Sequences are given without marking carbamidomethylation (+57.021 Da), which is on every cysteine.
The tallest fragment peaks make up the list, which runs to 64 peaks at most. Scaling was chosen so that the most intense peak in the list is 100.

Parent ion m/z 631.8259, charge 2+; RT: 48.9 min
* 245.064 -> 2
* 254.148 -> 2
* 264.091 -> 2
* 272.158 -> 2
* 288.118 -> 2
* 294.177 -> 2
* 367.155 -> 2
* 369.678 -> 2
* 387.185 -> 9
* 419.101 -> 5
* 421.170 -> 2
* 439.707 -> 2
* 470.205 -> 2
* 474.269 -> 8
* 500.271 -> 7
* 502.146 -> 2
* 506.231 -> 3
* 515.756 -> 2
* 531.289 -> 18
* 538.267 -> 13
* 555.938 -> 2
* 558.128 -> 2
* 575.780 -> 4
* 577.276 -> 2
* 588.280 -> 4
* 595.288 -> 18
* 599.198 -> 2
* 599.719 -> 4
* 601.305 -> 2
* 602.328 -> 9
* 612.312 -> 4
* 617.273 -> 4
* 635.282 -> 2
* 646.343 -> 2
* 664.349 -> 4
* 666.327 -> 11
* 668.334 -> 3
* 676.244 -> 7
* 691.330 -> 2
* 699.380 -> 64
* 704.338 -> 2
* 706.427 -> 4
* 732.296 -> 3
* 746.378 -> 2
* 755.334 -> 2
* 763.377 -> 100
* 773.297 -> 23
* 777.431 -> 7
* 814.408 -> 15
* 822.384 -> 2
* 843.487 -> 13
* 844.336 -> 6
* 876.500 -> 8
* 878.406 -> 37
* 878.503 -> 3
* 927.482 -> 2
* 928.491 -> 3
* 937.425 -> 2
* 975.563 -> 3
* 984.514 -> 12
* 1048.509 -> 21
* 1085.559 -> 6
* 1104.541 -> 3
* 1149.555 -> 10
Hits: {"ITGLDPAGPM[Oxidation]FK": "near certain, 99%"}
Elemental formula: C57H91N13O17S
Mass error: -0.3 ppm
Bonds covered: 9 of 11
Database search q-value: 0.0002
Annotation:
  294.177 y2
  538.267 y4
  595.288 y5
  666.327 y6
  763.377 y7
  878.406 y8
  439.707 y8++
  1048.509 y10
  1149.555 y11
  272.158 b3
  500.271 b5
  474.269 y4-CH4SO
  531.289 y5-CH4SO
  602.328 y6-CH4SO
  699.380 y7-CH4SO
  814.408 y8-CH4SO
  984.514 y10-CH4SO
  515.756 y10-H2O++
  1085.559 y11-CH4SO
  254.148 b3-H2O
  387.185 int TGLD
  470.205 int PAGPM[Oxidation]
  617.273 int PAGPM[Oxidation]F

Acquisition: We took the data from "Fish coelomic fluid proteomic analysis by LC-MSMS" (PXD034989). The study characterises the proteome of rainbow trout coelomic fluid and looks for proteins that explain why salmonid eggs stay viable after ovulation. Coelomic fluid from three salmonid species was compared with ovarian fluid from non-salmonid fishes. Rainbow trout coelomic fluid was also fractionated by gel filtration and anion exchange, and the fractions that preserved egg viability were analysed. Enzyme: trypsin. Acquisition was done on timsTOF Pro.